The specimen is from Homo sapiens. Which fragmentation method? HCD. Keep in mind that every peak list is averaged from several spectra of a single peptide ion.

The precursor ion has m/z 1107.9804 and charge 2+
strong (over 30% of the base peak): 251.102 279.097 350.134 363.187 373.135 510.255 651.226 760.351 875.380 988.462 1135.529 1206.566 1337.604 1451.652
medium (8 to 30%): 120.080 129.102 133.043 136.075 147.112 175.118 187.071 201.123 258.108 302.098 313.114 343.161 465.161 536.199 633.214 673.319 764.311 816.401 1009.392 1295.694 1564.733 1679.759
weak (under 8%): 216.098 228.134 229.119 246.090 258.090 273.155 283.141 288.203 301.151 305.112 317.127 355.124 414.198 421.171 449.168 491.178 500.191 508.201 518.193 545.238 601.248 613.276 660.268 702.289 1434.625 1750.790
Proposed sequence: DYADADINMAFLDSYFSEK (prob. 99%)
Theoretical neutral mass: 2213.9463 Da
Share of listed intensity explained: 86%
Cleavages seen: 16 of 18
Species: Homo sapiens
Ions assigned: 147.112: y1, 363.187: y3, 510.255: y4, 673.319: y5, 760.351: y6, 875.380: y7, 988.462: y8, 1135.529: y9, 1206.566: y10, 1337.604: y11, 1451.652: y12, 1564.733: y13, 1679.759: y14, 1750.790: y15, 279.097: b2, 350.134: b3, 465.161: b4, 536.199: b5, 651.226: b6, 764.311: b7, 1009.392: b9, 129.102: y1-H2O, 1434.625: y12-NH3, 518.193: b5-H2O, 633.214: b6-H2O, 251.102: a2, 508.201: a5, 187.071: int AD, 201.123: int DI-CO, 228.134: int IN, 229.119: int DI, 246.090: int NM, 258.108: int ADA, 302.098: int DAD, 317.127: int NMA, 343.161: int DIN, 373.135: int ADAD, 414.198: int ADIN, 421.171: int YADA, 120.080: F immonium, 136.075: Y immonium